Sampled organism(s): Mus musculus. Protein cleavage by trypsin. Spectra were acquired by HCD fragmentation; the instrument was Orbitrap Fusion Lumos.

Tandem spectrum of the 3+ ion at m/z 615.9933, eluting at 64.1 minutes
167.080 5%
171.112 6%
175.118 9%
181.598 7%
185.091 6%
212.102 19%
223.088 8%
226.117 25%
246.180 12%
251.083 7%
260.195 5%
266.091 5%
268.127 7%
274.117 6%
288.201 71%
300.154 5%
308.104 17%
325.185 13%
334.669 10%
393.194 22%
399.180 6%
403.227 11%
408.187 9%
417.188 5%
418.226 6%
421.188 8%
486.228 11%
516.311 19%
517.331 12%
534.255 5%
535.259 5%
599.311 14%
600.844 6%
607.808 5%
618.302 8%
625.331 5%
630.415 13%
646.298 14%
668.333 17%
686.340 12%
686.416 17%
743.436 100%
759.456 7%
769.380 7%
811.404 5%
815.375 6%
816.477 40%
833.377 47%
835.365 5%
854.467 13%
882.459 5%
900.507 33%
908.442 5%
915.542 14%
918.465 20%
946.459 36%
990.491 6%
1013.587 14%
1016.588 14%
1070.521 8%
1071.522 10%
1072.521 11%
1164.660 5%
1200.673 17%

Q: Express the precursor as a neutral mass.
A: 1844.958 Da. Working: subtract the proton mass 1.00728 from the m/z, then multiply by 3.

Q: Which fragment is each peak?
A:
m/z 260.195: y2 +LK
m/z 517.331: y5 +GTV
m/z 630.415: y6 +L
m/z 759.456: y7 +E
m/z 816.477: y8 +G
m/z 915.542: y9 +V
m/z 1016.588: y10 +T
m/z 1200.673: y12 +PS
m/z 600.844: y12^2
m/z 251.083: b2 +FC
m/z 308.104: b3 +G
m/z 421.188: b4 +L
m/z 646.298: b6 +PQ
m/z 223.088: a2
m/z 393.194: a4
m/z 618.302: a6
m/z 300.154: internal GEL

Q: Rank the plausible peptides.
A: FCGLPQPSTVGELGTVLK
Reliability: high

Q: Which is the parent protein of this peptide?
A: Myeloperoxidase (Mpo, P11247), residues 579 to 596.

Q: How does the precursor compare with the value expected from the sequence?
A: Theoretical m/z 615.9975; mass error -6.8 ppm.